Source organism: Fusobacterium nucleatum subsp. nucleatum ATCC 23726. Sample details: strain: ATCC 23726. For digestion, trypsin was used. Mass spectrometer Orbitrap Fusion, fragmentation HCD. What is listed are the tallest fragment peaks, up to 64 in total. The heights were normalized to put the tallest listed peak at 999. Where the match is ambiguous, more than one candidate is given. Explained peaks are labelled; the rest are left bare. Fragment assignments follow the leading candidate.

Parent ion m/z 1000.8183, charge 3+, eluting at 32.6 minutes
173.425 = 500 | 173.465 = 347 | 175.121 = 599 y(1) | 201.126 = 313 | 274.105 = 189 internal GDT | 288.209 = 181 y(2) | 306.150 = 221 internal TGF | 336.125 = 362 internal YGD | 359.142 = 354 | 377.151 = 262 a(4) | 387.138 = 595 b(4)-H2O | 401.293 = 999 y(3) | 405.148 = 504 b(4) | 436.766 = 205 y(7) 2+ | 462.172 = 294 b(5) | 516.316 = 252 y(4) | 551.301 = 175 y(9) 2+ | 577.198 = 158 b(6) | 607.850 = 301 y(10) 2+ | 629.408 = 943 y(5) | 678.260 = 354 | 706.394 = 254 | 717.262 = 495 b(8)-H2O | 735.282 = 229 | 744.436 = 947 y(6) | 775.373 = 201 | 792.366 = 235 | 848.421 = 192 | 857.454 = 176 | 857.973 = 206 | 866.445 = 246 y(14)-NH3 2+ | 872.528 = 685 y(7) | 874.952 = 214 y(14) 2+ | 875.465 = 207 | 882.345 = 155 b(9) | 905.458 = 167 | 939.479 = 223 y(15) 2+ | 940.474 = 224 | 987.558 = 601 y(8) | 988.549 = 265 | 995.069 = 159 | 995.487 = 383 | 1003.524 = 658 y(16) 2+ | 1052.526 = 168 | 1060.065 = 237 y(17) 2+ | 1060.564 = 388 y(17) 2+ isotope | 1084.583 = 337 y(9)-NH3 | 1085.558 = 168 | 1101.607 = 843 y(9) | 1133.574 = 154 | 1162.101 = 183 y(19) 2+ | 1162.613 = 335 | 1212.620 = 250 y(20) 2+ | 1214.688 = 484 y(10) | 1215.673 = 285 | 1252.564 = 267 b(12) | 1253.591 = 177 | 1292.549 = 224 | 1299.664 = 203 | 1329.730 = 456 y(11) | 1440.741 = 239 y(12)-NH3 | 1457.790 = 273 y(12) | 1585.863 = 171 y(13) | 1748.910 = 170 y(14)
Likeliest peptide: GN[Ammonia-loss]SYGDTGFIKEYQQDLNDKDLDIIR
How sure: less likely
Other candidates: none
Precursor neutral mass: 2999.433 Da